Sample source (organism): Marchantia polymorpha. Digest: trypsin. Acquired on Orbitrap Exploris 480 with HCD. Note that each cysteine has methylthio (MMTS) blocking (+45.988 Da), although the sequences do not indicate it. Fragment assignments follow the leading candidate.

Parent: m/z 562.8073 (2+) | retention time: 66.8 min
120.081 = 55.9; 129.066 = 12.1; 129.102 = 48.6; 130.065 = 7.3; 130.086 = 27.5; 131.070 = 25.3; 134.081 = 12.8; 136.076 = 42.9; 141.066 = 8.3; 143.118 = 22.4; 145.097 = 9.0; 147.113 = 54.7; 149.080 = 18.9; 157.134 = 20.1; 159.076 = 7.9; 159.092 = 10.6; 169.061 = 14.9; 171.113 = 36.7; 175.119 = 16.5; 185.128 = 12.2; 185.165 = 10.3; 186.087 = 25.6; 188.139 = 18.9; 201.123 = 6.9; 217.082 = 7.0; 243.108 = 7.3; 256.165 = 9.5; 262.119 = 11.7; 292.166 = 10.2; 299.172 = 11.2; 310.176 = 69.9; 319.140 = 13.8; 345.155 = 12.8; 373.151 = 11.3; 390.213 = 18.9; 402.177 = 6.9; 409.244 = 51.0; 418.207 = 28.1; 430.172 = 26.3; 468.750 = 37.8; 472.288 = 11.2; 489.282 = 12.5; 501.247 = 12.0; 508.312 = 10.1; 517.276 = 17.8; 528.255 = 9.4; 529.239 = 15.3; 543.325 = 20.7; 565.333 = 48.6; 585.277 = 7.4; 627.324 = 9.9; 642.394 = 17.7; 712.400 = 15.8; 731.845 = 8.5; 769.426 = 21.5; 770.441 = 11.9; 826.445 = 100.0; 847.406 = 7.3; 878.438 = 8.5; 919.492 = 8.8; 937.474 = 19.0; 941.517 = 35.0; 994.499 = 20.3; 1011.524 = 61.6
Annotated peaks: 147.113 (y1 +K), 310.176 (y2 +Y), 409.244 (y3 +V), 508.312 (y4 +V), 565.333 (y5 +G), 712.400 (y6 +F), 769.426 (y7 +G), 826.445 (y8 +G), 1011.524 (y10 +GQ), 171.113 (b2 +LG), 299.172 (b3 +Q), 129.102 (y1-H2O), 130.086 (y1-NH3), 292.166 (y2-H2O), 937.474 (y9-NH3), 994.499 (y10-NH3), 143.118 (a2), 186.087 (internal GQ), 243.108 (internal GQG), 256.165 (internal GVV), 262.119 (internal GGF), 319.140 (internal GGFG), 120.081 (imm(F)), 136.076 (imm(Y))
Putative peptide: LGQGGFGVVYK [99%]
Modifications: none
Formula: C53H81N13O14
Intensity explained: 58%
Bond coverage: 10 of 10
Measured neutral mass: 1123.600 Da
Residues whose order the peaks leave open: none